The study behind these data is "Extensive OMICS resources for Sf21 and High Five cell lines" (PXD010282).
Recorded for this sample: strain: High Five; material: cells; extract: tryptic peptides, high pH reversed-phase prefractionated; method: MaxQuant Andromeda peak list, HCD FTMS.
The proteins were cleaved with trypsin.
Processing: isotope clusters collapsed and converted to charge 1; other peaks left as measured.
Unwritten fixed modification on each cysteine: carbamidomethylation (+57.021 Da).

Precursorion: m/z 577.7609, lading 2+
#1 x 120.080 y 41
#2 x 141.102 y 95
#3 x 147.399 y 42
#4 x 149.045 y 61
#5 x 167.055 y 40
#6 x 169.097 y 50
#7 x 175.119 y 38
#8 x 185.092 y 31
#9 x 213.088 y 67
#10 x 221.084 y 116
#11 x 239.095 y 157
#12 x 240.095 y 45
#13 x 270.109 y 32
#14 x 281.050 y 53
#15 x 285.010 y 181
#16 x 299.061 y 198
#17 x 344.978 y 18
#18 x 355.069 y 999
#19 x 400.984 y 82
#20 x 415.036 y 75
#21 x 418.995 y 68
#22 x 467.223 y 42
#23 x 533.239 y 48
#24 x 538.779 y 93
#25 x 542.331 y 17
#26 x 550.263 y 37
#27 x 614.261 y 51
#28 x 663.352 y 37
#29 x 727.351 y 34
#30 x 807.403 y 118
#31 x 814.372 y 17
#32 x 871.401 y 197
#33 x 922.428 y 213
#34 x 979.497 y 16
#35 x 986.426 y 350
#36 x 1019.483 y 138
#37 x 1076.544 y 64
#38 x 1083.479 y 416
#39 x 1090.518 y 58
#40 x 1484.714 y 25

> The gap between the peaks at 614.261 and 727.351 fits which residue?
The match is leucine or isoleucine (L/I): gap 113.090, residue mass 113.084.

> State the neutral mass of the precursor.
The value is 1153.507 Da, the product of (m/z − 1.00728) and 2.

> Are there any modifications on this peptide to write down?
Yes, record oxidation on M7.

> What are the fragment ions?
175.119 [y1+ +R], 467.223 [y3+ +YE], 614.261 [y4+ +M[Oxidation]], 727.351 [y5+ +L], 814.372 [y6+ +S], 871.401 [y7+ +G], 986.426 [y8+ +D], 1083.479 [y9+ +P], 169.097 [b2+ +AP], 550.263 [y4-CH4SO+], 807.403 [y7-CH4SO+], 922.428 [y8-CH4SO+], 1019.483 [y9-CH4SO+], 533.239 [y9-H2O++], 141.102 [a2+], 270.109 [int(PDG)]

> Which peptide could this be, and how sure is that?
APDGSLM[Oxidation]YER
Est. probability: 99%